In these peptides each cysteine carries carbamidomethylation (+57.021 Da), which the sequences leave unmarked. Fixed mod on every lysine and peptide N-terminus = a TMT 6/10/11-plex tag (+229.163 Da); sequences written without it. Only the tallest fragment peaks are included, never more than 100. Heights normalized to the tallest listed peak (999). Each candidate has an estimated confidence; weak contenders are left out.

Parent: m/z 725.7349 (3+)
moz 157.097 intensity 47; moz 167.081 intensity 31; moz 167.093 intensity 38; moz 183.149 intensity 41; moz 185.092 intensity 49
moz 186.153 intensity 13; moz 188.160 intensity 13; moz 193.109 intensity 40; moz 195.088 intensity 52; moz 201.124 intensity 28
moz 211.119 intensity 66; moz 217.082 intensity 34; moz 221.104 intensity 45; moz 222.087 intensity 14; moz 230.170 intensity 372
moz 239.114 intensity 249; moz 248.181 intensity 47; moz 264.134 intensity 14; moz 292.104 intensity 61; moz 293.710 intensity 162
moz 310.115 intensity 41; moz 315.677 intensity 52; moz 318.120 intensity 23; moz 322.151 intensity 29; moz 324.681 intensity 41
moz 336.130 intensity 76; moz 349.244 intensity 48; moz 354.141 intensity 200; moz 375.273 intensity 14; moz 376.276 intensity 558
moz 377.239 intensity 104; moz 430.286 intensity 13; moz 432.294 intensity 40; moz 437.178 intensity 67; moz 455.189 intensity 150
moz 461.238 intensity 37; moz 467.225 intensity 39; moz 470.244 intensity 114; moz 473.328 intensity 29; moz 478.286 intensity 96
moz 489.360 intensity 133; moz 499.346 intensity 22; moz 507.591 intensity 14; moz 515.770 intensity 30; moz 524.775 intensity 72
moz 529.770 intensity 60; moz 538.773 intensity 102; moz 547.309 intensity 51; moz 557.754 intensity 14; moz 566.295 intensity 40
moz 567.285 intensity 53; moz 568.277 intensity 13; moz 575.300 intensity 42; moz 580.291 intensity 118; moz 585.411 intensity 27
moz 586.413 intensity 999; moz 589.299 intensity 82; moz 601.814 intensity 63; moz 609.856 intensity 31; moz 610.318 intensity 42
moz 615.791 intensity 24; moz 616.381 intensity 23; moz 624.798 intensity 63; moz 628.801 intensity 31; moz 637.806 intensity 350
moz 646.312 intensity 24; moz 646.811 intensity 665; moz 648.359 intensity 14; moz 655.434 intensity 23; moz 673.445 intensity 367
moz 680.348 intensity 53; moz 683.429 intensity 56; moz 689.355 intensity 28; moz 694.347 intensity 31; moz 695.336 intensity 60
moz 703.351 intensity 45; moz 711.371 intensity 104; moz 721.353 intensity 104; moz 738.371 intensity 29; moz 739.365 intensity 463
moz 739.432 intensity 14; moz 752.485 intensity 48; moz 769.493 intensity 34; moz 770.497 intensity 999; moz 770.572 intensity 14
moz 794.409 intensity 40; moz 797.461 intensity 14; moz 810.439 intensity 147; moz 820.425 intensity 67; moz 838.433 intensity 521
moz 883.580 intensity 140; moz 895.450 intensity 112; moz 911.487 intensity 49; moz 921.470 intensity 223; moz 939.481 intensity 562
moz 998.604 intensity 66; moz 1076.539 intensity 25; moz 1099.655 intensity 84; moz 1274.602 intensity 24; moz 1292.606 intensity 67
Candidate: FTCTVTHTDLPSPLK 0.99
Modified residues: only the fixed ones; Theoretical neutral mass: 2174.1811 Da; Error: +0.8 ppm; Intensity explained: 83%; Cleavages seen: 13 of 14; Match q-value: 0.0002; Stretches of unproven order: C3-T4
Assigned peaks: 376.28: y1, 489.36: y2, 586.41: y3, 293.71: y3²⁺, 673.45: y4, 770.50: y5, 883.58: y6, 998.60: y7, 1099.66: y8, 377.24: b1, 478.29: b2, 739.37: b4, 838.43: b5, 939.48: b6, 1076.54: b7, 538.77: b7²⁺, 589.30: b8²⁺, 1292.61: b9, 646.81: b9²⁺, 703.35: b10²⁺, 655.43: y4-H2O, 752.49: y5-H2O, 609.86: y9-H2O²⁺, 721.35: b4-H2O, 820.43: b5-H2O, 921.47: b6-H2O, 529.77: b7-H2O²⁺, 580.29: b8-H2O²⁺, 1274.60: b9-H2O, 637.81: b9-H2O²⁺, 694.35: b10-H2O²⁺, 349.24: a1, 610.32: a3, 711.37: a4, 810.44: a5, 911.49: a6, 157.10: internal PS-CO, 167.08: internal PS-H2O, 185.09: internal PS, 201.12: internal TV, 211.12: internal TH-CO, 217.08: internal TD, 221.10: internal TH-H2O, 239.11: internal TH, 336.13: internal HTD-H2O, 354.14: internal HTD, 455.19: internal THTD, 467.23: internal HTDL, 230.17: intact tag

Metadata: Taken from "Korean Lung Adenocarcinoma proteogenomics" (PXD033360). Sample origin: Homo sapiens. Proteolysis: trypsin. Note that the data were acquired on Q Exactive with HCD fragmentation.